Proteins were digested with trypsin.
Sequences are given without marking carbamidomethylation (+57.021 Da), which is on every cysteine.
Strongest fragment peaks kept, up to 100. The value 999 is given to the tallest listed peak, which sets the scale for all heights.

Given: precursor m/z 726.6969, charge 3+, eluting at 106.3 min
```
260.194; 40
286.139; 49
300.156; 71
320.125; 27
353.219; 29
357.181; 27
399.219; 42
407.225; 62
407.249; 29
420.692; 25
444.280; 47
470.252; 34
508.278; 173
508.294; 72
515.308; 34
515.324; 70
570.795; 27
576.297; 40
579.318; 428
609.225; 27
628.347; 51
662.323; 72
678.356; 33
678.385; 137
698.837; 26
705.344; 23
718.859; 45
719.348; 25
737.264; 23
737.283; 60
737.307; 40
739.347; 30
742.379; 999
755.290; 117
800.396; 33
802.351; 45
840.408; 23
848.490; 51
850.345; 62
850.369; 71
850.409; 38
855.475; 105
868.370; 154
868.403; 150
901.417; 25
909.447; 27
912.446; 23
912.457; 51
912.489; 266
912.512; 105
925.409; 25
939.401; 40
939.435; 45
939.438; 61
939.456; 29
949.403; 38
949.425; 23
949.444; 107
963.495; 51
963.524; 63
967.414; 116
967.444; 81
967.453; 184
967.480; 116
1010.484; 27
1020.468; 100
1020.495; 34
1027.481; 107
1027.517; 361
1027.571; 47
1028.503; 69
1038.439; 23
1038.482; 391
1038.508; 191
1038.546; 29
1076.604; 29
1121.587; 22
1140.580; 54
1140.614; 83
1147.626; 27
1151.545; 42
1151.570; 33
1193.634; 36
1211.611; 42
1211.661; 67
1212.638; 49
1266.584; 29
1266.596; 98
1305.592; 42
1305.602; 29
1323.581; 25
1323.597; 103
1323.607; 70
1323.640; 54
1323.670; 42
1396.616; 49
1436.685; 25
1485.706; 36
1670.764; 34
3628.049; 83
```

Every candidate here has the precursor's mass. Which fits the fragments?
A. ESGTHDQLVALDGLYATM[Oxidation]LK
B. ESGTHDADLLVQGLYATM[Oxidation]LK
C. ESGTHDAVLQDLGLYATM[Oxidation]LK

Choice A (ESGTHDQLVALDGLYATM[Oxidation]LK). Counting the matched b and y ions gives 23 for A, 13 for B and 16 for C.

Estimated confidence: almost certain
Fragment ions: {"y2": 260.194, "int LDG": 286.139, "int ALD": 300.156, "int ATM[Oxidation]": 320.125, "y3": 407.225, "y4-64": 444.280, "y4": 508.278, "y10^2": 570.795, "b11^2": 576.297, "y5": 579.318, "b6-18": 609.225, "b13^2": 662.323, "y6-64": 678.385, "b14^2": 718.859, "b7-18": 737.283, "y6": 742.379, "b7": 755.290, "b15^2": 800.396, "y8-64": 848.490, "b8-18": 850.369, "y7": 855.475, "b8": 868.370, "y8": 912.489, "a9": 939.456, "b9-18": 949.444, "b9": 967.444, "y9-17": 1010.484, "b10-18": 1020.468, "y9": 1027.517, "b10": 1038.482, "y10-64": 1076.604, "y10": 1140.614, "b11": 1151.570, "y11-18": 1193.634, "y11": 1211.611, "b12": 1266.596, "b13-18": 1305.602, "b13": 1323.607, "b14": 1436.685}